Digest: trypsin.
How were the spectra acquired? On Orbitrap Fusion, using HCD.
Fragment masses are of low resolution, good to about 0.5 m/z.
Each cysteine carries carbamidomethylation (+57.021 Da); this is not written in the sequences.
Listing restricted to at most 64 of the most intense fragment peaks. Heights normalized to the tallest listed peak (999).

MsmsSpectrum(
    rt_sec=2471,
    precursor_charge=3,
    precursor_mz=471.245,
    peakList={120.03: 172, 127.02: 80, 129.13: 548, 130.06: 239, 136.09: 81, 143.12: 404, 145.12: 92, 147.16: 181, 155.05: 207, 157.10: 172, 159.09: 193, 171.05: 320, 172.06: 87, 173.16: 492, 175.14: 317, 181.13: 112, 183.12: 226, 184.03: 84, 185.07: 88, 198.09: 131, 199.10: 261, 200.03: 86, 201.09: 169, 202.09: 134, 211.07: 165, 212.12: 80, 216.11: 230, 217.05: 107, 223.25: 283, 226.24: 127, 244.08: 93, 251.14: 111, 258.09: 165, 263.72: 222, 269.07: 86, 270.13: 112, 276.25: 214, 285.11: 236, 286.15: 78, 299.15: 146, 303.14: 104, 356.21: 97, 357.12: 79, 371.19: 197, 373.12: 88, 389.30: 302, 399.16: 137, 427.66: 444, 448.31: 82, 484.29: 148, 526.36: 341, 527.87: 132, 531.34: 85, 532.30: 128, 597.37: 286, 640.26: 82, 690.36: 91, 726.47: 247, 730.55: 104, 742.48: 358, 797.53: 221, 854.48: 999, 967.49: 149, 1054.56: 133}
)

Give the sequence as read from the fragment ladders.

Precursor m/z 471.245 at 3+ works out to 1410.713 Da neutral mass.

y-ion ladder, read starting at the C-terminus, from H2O plus a proton (19.018):
y1 175.14: +156.12 = R
y2 276.25: +101.11 = T
y3 389.30: +113.05 = L/I
y4 526.36: +137.06 = H
y5 597.37: +71.01 = A
y6 726.47: +129.10 = E
y7 797.53: +71.06 = A
y8 854.48: +56.95 = G
y9 967.49: +113.01 = L/I
y10 1054.56: +87.07 = S
From the last y ion to the whole peptide (MH+): 357.16 = unidentified residues

b series, reading in from the N-terminus, initial value a proton (1.007):
b2 143.12: +142.11 = a mass that would fit A + A
b3 244.08: +100.96 = T

Between the cleavages of b 244.08 and y 1054.56, by the precursor mass: 114.09 = N

Result: <142.11>TNSLGAEAHLTR, incomplete where a mass is shown. L is written for L/I.

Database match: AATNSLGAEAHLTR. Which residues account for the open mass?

The gap of 142.11 is AA, calculated 142.074.
Total: 1410.722 Da calculated, 1410.713 Da from the precursor.

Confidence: 99%
Identified fragments:
* 175.14 = y1
* 276.25 = y2
* 389.30 = y3
* 526.36 = y4
* 263.72 = y4 2+
* 597.37 = y5
* 726.47 = y6
* 797.53 = y7
* 854.48 = y8
* 427.66 = y8 2+
* 967.49 = y9
* 484.29 = y9 2+
* 1054.56 = y10
* 527.87 = y10 2+
* 143.12 = b2
* 244.08 = b3
* 216.11 = a3
* 299.15 = b7-H2O 2+ or y5 2+
* 399.16 = y7 2+ or b9-H2O 2+